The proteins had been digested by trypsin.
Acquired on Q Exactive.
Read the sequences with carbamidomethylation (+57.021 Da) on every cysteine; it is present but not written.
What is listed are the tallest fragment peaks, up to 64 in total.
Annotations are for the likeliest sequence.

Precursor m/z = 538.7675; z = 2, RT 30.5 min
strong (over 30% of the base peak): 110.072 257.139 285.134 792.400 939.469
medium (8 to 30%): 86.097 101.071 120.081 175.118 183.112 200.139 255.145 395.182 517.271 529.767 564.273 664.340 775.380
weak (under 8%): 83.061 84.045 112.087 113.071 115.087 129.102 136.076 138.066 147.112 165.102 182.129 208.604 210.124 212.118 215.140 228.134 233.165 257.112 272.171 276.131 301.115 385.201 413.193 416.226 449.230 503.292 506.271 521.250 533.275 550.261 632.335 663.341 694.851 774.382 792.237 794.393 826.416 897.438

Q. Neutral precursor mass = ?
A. (m/z − 1.00728) × 2 = 1075.520 Da.

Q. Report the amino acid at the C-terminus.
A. Arginine (R)

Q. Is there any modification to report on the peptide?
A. No, none to report.

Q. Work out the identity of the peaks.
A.
| m/z | ion |
|---|---|
| 175.118 | y(1) |
| 272.171 | y(2) |
| 416.226 | y(4) |
| 517.271 | y(5) |
| 664.340 | y(6) |
| 792.400 | y(7) |
| 939.469 | y(8) |
| 285.134 | b(2) |
| 413.193 | b(3) |
| 255.145 | y(2)-NH3 |
| 774.382 | y(7)-H2O |
| 775.380 | y(7)-NH3 |
| 395.182 | b(3)-H2O |
| 257.139 | a(2) |
| 385.201 | a(3) |
| 276.131 | internal FQ |
| 84.045 | imm. Q-NH3 |
| 101.071 | imm. Q |
| 110.072 | imm. H |
| 112.087 | imm. R-NH3 |
| 120.081 | imm. F |

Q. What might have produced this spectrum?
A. HFQFTGSPR (99%)

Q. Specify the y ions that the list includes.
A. y1, y2, y4, y5, y6, y7 and y8.

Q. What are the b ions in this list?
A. b2 and b3.

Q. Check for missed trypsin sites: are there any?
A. Missed cleavages: none.